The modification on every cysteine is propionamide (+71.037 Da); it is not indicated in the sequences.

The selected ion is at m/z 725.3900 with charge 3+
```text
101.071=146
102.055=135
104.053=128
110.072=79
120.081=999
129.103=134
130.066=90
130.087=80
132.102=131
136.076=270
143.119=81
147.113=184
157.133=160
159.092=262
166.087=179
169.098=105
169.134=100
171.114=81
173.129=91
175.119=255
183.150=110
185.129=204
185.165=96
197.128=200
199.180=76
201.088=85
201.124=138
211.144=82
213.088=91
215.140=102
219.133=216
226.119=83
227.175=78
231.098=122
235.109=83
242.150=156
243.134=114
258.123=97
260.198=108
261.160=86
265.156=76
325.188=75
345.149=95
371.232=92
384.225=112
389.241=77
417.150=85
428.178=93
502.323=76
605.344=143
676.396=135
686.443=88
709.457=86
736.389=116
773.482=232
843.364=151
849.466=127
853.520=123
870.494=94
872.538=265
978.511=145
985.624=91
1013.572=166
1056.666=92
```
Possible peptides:
- WAASPSGADFQAIVSALLELK [99%]
Modified residues: none | Monoisotopic mass: 2173.1419 Da | Matched intensity: 38% | Backbone bonds with an ion: 11 of 20 | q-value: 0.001 | Precursor neutral mass: 2173.148 Da | Order not shown by the fragments: W1-A2, A3-D9, F10-Q11, A16-L17
Peaks accounted for:
m/z 101.071: Q immonium
m/z 102.055: E immonium
m/z 120.081: F immonium
m/z 129.103: y1-H2O
m/z 130.087: y1-NH3
m/z 147.113: y1
m/z 159.092: W immonium
m/z 258.123: b2
m/z 260.198: y2
m/z 371.232: y3-H2O
m/z 389.241: y3
m/z 428.178: internal-PSGAD
m/z 502.323: y4
m/z 686.443: y6
m/z 773.482: y7
m/z 843.364: b9
m/z 872.538: y8
m/z 985.624: y9
m/z 1056.666: y10

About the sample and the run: The protease here was trypsin. Source instrument: Q Exactive.